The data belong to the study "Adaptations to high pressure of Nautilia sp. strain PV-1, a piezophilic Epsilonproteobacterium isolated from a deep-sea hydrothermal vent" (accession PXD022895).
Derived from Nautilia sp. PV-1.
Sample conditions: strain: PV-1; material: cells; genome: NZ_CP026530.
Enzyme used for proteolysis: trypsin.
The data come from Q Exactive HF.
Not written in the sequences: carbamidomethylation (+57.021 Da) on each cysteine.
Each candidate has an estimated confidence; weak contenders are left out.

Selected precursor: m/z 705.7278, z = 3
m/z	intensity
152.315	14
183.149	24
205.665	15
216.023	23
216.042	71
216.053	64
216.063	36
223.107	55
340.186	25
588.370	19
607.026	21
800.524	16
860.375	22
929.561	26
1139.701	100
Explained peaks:
588.370 → y5
800.524 → y7 +IV
929.561 → y8 +E
1139.701 → y10 +PL
860.375 → b8-NH3
223.107 → a2
340.186 → PLE internal
Candidate sequences:
1. SYIDNGNLVPLEIVINTIK: possible, 60%
2. something else: possible, 40%
Precursor neutral mass: 2114.162 Da